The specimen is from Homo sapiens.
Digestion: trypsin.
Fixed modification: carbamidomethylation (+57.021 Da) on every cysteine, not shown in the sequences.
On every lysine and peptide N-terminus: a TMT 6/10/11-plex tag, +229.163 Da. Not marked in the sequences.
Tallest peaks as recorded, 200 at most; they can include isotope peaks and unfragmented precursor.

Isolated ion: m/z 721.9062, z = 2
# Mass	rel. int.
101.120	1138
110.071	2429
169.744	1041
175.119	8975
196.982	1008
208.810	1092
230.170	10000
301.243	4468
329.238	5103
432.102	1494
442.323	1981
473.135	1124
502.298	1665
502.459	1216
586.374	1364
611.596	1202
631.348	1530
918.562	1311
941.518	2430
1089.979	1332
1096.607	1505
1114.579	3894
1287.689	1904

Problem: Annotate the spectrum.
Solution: 175.119 y1, 502.298 y4, 631.348 y5, 1114.579 y10, 329.238 b1, 442.323 b2, 586.374 b4, 941.518 b7, 301.243 a1, 230.170 cleaved tag

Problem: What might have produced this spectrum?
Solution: {"VLGSPEEVLDR": 0.99}